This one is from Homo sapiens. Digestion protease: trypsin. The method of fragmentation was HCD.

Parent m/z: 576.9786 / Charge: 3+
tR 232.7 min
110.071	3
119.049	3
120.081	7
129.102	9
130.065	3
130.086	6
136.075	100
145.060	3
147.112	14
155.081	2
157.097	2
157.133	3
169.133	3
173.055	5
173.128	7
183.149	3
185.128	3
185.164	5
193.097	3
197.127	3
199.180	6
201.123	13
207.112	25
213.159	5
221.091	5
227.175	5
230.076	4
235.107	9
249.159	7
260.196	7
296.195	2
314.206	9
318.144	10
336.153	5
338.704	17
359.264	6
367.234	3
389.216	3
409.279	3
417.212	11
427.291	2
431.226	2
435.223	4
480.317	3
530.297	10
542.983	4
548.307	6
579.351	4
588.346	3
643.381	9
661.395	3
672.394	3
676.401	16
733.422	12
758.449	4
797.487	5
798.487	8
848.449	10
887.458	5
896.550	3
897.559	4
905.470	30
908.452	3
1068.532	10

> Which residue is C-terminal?
Lysine (K).

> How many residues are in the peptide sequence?
It contains 16 residues.

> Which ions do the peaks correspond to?
y1 +K 147.112, y2 +L 260.196, y3 +V 359.264, y5 +GY 579.351, y6 +P 676.401, y6^2 338.704, y7 +G 733.422, y8 +N[Deamidated] 848.449, y9 +G 905.470, y10 +Y 1068.532, b2 +AY 235.107, b3 +T 336.153, b4 +V 435.223, b5 +L 548.307, b6 +L 661.395, y1-H2O 129.102, y1-NH3 130.086, b3-H2O 318.144, b4-H2O 417.212, b5-H2O 530.297, b6-H2O 643.381, a2 207.112, internal GN[Deamidated]-CO 145.060, internal GP 155.081, internal GN[Deamidated] 173.055, internal TV-CO 173.128, internal VL-CO 185.164, internal YG-CO 193.097, internal LL-CO 199.180, internal TV 201.123, internal VL 213.159, internal YG 221.091, internal LL 227.175, internal GN[Deamidated]G 230.076, internal TVL-H2O 296.195, internal TVL 314.206, internal TVLL 427.291, imm Y 136.075

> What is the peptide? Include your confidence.
AYTVLLYGN[Deamidated]GPGYVLK (secure)

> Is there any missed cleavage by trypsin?
There are none.

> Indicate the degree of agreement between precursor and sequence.
Calc. m/z 576.9784, error +0.3 ppm.